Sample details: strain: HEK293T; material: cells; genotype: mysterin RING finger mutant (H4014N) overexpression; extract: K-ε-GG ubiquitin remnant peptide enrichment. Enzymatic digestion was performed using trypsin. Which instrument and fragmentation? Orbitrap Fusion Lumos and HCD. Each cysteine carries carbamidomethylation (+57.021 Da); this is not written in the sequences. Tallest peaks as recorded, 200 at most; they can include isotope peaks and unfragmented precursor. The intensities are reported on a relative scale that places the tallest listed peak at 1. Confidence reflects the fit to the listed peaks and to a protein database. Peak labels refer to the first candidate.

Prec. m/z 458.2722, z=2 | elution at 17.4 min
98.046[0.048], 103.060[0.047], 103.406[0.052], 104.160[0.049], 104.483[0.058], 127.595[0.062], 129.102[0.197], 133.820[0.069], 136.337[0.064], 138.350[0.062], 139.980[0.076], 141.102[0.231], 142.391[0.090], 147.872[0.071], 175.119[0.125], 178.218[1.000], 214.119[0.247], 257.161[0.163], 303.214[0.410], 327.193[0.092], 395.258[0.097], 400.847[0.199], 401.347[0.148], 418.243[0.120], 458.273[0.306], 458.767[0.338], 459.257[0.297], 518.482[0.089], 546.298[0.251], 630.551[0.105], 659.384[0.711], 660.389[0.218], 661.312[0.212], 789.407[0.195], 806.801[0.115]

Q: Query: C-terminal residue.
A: Arginine (R)

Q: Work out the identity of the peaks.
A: 175.119 [y(1)]; 257.161 [b(2)]; 303.214 [y(2)]; 418.243 [y(3)]; 458.273 [precursor^2]; 546.298 [y(4)]; 659.384 [y(5)]; 660.389 [y(5) M+1]

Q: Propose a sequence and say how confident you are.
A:
* KQLQDKR [99%]

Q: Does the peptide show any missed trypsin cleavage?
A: No cut occurred after K1 and K6, so the count is 2.

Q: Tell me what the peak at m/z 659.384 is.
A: The annotation at m/z 659.384 is y(5), which stands for the last 5 residues (LQDKR), charge 1+.